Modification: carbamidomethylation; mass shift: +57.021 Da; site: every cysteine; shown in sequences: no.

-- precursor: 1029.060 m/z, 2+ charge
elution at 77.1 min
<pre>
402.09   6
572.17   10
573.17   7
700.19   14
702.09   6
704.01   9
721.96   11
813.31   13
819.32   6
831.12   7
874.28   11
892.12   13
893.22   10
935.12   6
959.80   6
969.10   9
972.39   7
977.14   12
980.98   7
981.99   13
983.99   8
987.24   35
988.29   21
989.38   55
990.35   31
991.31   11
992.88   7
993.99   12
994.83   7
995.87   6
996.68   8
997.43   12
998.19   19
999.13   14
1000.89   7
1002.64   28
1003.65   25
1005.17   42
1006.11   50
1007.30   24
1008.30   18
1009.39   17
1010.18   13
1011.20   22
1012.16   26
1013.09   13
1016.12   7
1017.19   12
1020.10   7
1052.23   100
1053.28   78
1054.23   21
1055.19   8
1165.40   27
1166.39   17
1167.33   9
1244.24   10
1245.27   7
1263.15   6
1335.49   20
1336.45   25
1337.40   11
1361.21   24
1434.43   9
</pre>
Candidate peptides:
1. TSEM[Oxidation]SAVGLLPAALQGINIR - 90%
Formula: C88H153N25O29S | Calculated monoisotopic mass: 2056.0987 Da | Matched intensity: 41% | Bond coverage: 7 of 19 | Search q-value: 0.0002
Assigned peaks: 402.09 y3, 572.17 y5, 700.19 y6, 704.01 b7-H2O, 721.96 b7, 813.31 y7, 874.28 b9-H2O, 892.12 b9, 893.22 b9 iso1, 987.24 b10-H2O, 988.29 b10-H2O iso1, 1005.17 b10, 1052.23 y10, 1053.28 y10 iso1, 1165.40 y11, 1166.39 y11 iso1, 1244.24 b13, 1245.27 b13 iso1, 1335.49 y13

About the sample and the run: Digest: trypsin. Fragmentation technique: CID. Expect fragment mass errors of up to 0.5 m/z.